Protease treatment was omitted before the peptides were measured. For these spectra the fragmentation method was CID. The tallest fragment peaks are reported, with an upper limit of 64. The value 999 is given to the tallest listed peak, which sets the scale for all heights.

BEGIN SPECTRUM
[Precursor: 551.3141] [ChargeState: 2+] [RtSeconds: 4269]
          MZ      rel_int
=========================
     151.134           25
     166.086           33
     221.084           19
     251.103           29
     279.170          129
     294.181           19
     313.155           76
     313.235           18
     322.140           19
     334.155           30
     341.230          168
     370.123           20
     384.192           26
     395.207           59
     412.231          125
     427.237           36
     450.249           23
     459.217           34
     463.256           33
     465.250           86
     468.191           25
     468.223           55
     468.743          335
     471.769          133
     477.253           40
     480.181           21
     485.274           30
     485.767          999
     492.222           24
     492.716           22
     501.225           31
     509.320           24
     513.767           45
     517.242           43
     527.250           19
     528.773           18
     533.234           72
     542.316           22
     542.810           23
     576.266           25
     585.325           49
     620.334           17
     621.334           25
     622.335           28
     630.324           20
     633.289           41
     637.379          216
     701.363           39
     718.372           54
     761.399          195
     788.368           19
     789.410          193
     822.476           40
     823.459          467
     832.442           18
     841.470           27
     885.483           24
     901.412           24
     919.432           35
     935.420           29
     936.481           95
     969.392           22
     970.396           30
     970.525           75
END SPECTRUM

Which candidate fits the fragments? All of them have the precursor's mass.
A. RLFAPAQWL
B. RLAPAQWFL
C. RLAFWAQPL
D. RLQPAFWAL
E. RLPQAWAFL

It is B, RLAPAQWFL. Series b and y, matched ions: 3 for A, 11 for B, 5 for C, 4 for D and 6 for E.

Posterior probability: 99%
Peak identities: y(2) +FL (279.170); y(3) +W (465.250); y(6) +PAQ (761.399); y(7) +A (832.442); b(3) +RLA (341.230); b(5) +PA (509.320); b(6) +Q (637.379); b(7) +W (823.459); b(7)^2 (412.231); b(8) +F (970.525); b(8)^2 (485.767); b(8)-17^2 (477.253); a(3) (313.235); int(WF) (334.155)
Apparently also in the isolation window: RYAPMVAFF/2 at m/z 551.28, with y(1) (166.086); y(2) (313.155); y(3) (384.192); b(6) (718.372); b(7) (789.410); b(8) (936.481)